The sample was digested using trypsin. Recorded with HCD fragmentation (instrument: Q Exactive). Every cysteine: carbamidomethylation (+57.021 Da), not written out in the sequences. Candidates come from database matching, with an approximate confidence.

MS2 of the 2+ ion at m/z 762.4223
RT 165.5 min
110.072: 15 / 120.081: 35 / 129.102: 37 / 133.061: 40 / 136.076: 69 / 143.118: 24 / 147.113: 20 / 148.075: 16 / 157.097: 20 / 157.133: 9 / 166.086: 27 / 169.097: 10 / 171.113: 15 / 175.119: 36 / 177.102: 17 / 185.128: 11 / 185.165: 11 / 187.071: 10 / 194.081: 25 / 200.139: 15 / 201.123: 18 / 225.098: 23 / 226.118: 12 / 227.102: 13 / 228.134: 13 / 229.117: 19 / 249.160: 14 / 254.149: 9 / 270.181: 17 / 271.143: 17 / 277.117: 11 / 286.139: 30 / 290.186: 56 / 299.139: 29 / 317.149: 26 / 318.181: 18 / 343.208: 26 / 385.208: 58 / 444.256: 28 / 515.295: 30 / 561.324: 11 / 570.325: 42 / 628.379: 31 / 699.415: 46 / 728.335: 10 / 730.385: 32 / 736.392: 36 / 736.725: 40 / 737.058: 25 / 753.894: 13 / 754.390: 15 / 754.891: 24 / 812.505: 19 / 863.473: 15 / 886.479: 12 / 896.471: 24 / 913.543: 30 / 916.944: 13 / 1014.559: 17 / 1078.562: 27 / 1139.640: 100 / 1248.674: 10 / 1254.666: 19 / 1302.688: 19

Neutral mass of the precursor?
1522.830 Da, obtained as 2 × (m/z − 1.00728).

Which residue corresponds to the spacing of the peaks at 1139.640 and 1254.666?
Between the peaks lies a gap of 115.026, matching aspartate (D), for which the residue mass is 115.027.

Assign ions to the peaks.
{"175.119": "y1", "343.208": "y3", "444.256": "y4", "515.295": "y5", "628.379": "y6", "699.415": "y7", "812.505": "y8", "913.543": "y9", "1139.640": "y11", "570.325": "y11^2", "1254.666": "y12", "157.097": "b2", "270.181": "b3", "385.208": "b4", "896.471": "b9", "561.324": "y11-H2O^2", "129.102": "a2", "286.139": "internal-GLD"}

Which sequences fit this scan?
{"VGLDPETLALATPAR": "confident, 99%"}